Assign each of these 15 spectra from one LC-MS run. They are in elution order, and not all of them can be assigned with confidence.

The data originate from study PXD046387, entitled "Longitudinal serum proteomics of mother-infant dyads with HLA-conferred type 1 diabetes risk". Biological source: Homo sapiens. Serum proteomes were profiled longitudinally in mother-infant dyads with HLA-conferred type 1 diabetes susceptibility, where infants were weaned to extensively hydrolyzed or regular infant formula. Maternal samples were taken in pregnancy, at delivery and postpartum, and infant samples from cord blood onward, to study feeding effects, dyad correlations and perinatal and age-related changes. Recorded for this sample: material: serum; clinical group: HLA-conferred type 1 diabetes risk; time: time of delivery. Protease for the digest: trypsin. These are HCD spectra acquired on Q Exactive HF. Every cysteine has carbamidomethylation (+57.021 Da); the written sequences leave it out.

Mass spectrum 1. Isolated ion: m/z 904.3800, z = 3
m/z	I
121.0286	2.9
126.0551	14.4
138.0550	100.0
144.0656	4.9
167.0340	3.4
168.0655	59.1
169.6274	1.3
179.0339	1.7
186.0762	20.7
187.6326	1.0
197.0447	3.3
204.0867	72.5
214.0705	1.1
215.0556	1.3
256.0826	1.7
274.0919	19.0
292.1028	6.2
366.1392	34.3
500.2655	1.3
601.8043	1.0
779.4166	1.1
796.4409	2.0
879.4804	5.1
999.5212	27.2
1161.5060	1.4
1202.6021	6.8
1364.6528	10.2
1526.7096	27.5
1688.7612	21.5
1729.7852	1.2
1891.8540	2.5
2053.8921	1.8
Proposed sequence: unassigned

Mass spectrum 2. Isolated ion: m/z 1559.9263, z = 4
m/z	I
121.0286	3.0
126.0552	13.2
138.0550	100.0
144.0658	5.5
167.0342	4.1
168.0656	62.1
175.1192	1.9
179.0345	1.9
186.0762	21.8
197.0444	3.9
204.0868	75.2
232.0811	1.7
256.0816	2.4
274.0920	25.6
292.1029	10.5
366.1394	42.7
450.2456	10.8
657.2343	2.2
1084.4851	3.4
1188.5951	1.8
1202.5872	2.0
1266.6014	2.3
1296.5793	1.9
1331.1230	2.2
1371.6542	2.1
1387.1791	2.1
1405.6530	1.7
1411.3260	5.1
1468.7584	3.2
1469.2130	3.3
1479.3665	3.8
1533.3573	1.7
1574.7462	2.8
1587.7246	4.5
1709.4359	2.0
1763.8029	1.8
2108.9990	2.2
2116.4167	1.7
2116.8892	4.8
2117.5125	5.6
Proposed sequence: no peptide assigned

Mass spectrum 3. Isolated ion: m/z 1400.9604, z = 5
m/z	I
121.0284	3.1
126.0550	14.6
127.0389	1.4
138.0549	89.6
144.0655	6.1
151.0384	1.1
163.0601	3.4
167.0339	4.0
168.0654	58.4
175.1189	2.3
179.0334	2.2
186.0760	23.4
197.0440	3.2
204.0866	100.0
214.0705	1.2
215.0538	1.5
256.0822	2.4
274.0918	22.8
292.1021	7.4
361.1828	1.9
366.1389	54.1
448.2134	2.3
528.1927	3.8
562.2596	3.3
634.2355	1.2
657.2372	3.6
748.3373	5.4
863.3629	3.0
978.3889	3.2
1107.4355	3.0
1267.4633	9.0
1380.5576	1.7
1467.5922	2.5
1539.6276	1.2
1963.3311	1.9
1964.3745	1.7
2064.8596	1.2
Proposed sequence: unknown

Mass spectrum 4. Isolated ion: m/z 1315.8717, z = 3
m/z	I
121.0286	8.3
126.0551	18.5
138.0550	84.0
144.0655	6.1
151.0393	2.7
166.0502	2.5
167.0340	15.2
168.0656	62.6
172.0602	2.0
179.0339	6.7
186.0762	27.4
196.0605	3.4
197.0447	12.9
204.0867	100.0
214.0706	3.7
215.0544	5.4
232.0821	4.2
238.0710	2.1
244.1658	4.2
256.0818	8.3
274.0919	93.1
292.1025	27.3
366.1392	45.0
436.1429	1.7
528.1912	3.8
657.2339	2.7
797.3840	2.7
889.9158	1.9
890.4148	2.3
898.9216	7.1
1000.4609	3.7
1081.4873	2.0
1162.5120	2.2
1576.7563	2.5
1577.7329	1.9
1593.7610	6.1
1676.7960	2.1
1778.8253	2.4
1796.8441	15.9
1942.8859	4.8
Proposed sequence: unassigned

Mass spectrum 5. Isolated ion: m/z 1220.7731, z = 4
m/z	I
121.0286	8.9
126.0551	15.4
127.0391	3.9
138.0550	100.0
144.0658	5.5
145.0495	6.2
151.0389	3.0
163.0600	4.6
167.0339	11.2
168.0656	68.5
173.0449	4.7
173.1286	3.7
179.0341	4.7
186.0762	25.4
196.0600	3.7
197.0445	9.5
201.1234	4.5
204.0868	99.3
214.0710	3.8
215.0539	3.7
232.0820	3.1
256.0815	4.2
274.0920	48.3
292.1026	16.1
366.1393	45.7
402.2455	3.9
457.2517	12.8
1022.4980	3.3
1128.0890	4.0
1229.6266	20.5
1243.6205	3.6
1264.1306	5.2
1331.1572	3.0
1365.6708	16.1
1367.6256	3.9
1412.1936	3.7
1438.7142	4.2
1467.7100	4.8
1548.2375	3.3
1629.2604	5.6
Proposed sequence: no peptide assigned

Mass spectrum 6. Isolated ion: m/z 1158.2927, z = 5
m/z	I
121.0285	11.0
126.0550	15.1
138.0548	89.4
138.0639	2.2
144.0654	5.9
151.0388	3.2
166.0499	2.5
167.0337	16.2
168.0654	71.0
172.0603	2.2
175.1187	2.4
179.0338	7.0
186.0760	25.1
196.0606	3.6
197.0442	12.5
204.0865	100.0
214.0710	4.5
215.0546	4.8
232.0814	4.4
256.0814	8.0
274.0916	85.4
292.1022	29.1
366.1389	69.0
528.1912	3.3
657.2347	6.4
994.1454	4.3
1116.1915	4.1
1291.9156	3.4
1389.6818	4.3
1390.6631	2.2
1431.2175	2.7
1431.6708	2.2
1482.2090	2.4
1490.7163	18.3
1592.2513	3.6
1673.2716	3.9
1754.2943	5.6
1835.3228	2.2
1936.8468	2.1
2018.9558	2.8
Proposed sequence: no confident match

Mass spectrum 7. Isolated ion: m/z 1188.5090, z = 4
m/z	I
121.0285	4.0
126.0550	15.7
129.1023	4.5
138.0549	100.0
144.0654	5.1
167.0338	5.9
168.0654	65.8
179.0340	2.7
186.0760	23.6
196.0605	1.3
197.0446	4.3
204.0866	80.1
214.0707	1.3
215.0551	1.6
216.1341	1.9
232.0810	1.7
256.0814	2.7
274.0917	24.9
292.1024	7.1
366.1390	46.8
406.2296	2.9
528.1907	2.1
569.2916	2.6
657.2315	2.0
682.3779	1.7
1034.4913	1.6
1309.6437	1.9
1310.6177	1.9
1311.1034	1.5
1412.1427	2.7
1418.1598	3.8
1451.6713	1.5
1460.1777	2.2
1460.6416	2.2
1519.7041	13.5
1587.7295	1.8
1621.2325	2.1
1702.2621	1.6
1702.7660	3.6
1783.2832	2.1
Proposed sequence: SKPTVSSSMEFKYDFN[+1913.6770]SSMLYSTAK at M+2
Probability correct: 90%
Formula: C198H310N34O95S2
Labelled peaks:
138.0549  HexNAc fragment oxonium
204.0866  HexNAc oxonium
168.0654  HexNAc-2H2O oxonium
366.1390  HexHexNAc oxonium
274.0917  NeuAc-H2O oxonium
186.0760  HexNAc-H2O oxonium
1519.7041  Y1++
292.1024  NeuAc oxonium
144.0654  HexNAc fragment oxonium
129.1023  y(1)-H2O
1418.1598  Y0++
1702.7660  Y3++ isotope
406.2296  y(4)
569.2916  y(5)
1783.2832  Y4++
528.1907  Hex2HexNAc oxonium
1621.2325  Y2++
657.2315  HexHexNAcNeuAc oxonium
1309.6437  b(12)
216.1341  b(2)
1587.7295  b(14)
682.3779  y(6)
1034.4913  b(10)
1702.2621  Y3++

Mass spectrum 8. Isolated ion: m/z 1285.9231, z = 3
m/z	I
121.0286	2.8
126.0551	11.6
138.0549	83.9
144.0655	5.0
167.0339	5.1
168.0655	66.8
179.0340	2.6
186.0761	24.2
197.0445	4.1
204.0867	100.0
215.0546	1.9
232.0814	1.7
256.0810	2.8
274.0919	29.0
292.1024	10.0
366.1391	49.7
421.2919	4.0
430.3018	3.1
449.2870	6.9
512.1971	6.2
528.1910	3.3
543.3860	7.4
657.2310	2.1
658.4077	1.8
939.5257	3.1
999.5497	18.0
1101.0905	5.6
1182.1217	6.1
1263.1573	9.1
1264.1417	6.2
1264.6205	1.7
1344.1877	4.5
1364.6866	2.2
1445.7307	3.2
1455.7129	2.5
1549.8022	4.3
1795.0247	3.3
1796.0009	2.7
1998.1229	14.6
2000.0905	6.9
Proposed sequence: VVLHPN[+2059.7349]YSQVDIGLIK at M+1
Probability correct: 90%
Formula: C162H264N26O80
Labelled peaks:
204.0867  HexNAc oxonium
138.0549  HexNAc fragment oxonium
168.0655  HexNAc-2H2O oxonium
366.1391  HexHexNAc oxonium
274.0919  NeuAc-H2O oxonium
186.0761  HexNAc-H2O oxonium
999.5497  Y1++
1998.1229  Y1
292.1024  NeuAc oxonium
1263.1573  Y4++
543.3860  y(5)
449.2870  b(4)
512.1971  HexHexNAcFuc oxonium
1182.1217  Y3++
1101.0905  Y2++
144.0655  HexNAc fragment oxonium
1344.1877  Y5++
421.2919  a(4)
528.1910  Hex2HexNAc oxonium
1795.0247  Y0
430.3018  y(4)
657.2310  HexHexNAcNeuAc oxonium
658.4077  y(6)

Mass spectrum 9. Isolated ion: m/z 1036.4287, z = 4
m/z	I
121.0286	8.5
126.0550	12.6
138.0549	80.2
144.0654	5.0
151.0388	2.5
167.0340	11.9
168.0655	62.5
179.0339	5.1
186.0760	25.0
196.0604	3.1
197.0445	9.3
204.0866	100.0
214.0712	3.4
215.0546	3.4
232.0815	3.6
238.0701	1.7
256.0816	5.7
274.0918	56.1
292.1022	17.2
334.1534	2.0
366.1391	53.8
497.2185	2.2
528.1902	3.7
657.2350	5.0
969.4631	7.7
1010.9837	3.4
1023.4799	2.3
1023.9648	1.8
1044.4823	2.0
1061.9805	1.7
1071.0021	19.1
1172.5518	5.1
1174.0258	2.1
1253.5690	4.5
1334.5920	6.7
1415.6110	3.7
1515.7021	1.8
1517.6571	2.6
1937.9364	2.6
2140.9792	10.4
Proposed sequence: unassigned

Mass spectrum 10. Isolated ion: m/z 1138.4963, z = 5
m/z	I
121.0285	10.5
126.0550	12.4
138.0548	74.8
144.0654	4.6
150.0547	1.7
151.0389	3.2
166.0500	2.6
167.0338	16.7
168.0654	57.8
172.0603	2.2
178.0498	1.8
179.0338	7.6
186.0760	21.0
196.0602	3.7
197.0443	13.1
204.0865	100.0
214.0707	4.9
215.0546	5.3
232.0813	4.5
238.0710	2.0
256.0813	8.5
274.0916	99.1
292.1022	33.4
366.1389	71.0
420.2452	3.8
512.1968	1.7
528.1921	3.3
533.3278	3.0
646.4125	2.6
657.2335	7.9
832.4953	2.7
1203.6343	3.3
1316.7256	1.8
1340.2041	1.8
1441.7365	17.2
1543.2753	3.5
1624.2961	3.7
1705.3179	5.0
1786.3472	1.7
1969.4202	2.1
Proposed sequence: MVSHHN[+3007.0580]LTTGATLINEQWLLTTAK at M+2
Probability correct: 90%
Formula: C233H377N41O119S
Labelled peaks:
204.0865  HexNAc oxonium
274.0916  NeuAc-H2O oxonium
138.0548  HexNAc fragment oxonium
366.1389  HexHexNAc oxonium
168.0654  HexNAc-2H2O oxonium
292.1022  NeuAc oxonium
186.0760  HexNAc-H2O oxonium
1441.7365  Y1++
657.2335  HexHexNAcNeuAc oxonium
1705.3179  Y4++
144.0654  HexNAc fragment oxonium
420.2452  y(4)
1624.2961  Y3++
1543.2753  Y2++
1203.6343  y(10)
528.1921  Hex2HexNAc oxonium
533.3278  y(5)
832.4953  y(7)
646.4125  y(6)
1316.7256  y(11)
1340.2041  Y0++
1786.3472  Y5++
512.1968  HexHexNAcFuc oxonium

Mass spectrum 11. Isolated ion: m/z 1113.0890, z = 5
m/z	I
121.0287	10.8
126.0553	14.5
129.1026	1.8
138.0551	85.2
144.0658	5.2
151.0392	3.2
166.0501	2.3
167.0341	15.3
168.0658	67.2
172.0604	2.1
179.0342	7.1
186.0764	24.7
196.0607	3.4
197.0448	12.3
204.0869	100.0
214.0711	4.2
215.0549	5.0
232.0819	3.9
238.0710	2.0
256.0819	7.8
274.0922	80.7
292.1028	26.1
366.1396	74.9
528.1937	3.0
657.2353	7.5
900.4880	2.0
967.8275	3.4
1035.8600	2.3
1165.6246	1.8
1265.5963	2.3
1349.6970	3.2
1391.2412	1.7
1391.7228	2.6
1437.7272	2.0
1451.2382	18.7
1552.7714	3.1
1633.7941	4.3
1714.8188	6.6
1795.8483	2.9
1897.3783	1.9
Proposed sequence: no confident match

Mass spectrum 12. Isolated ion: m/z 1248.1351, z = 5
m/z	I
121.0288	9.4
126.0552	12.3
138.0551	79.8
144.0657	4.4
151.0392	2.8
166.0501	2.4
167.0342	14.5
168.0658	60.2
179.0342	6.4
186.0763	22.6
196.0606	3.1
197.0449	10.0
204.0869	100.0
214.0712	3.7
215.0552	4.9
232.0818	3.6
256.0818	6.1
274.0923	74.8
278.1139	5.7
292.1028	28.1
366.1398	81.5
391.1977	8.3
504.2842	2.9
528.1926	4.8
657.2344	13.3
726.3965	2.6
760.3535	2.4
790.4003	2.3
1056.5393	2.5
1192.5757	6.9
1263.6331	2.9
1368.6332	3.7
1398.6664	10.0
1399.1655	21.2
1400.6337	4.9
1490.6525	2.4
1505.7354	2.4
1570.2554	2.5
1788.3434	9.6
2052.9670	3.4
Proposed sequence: none found

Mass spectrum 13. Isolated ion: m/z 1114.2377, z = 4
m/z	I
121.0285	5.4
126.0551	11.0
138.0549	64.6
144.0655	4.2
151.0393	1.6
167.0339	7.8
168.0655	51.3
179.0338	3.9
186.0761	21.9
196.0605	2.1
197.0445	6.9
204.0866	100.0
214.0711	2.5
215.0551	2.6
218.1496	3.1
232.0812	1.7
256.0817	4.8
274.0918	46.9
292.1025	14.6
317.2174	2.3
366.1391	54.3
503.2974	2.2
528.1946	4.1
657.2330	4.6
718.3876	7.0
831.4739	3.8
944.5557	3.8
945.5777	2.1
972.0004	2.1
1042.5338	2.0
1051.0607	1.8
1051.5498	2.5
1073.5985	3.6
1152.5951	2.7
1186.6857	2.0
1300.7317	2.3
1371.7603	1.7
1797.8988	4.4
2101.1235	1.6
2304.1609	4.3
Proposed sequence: no reliable match

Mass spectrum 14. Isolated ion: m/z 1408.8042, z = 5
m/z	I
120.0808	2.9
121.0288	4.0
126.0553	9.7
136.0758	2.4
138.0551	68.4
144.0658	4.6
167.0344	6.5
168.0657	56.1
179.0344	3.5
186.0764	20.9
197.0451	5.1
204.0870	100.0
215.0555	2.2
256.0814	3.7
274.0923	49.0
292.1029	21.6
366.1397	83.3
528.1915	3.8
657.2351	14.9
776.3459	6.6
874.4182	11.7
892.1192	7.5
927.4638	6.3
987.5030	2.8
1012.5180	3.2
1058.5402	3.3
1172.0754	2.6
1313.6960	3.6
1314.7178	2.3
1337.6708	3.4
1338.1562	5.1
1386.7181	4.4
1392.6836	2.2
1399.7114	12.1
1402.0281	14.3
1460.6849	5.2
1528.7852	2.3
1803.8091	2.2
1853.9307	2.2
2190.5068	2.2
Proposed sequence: unknown

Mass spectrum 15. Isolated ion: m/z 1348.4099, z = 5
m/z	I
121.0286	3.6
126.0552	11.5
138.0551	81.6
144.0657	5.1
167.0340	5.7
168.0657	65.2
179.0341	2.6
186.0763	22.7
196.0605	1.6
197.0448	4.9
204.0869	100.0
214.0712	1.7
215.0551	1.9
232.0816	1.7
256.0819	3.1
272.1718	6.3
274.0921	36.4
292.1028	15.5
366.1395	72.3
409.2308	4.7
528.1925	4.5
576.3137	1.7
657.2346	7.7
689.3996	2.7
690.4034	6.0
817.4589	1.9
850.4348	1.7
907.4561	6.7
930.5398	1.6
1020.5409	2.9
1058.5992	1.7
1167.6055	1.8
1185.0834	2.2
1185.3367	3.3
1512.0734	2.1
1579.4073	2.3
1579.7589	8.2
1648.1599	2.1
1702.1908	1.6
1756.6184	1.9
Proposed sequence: no reliable match